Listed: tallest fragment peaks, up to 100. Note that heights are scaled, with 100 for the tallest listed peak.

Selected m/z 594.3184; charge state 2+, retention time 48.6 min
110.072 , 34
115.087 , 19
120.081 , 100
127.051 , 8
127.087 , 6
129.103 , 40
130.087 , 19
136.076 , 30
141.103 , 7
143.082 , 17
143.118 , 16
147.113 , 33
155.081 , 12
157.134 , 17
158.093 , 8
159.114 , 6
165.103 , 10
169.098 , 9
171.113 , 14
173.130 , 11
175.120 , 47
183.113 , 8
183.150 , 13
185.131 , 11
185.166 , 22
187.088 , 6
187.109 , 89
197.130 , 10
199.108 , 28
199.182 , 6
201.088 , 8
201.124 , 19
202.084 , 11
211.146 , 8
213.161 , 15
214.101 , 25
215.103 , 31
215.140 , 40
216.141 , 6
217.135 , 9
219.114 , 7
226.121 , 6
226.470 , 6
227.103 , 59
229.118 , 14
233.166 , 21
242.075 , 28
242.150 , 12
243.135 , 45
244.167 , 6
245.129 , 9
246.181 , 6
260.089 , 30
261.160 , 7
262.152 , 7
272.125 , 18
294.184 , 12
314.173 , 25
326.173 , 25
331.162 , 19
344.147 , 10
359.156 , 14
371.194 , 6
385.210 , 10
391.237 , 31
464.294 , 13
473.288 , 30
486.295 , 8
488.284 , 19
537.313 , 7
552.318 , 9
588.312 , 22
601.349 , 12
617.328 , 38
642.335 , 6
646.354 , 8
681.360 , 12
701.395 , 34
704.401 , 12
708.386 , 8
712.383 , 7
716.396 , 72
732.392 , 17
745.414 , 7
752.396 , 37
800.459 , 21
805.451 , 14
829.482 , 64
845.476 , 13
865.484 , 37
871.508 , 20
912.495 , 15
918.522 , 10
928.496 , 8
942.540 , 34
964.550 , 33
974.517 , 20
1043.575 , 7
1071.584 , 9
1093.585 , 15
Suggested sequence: GSDVLVEALER
P(correct): 0.99
Other contenders: none
PTMs: none; Chemical formula: C50H86N14O19; Calculated monoisotopic mass: 1186.6194 Da; Matched intensity: 18%; Bonds covered: 7 of 10; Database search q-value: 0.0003; Precursor neutral mass: 1186.622 Da
Fragment ions: 127.05 is b2-H2O, 158.09 is y1-NH3, 175.12 is y1, 242.08 is b3-H2O, 260.09 is b3, 331.16 is a4, 359.16 is b4, 488.28 is y4, 617.33 is y5, 716.40 is y6, 829.48 is y7, 1043.58 is y9
Probably mixed in: IEAAVLDALNR, charge 2, m/z 592.83; its peaks: 243.14 is b2, 314.17 is b3, 385.21 is b4, 473.29 is y4, 588.31 is y5, 701.40 is y6, 871.51 is y8, 942.54 is y9, 1071.58 is y10

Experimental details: Proteins were digested with trypsin. Fragmentation | HCD.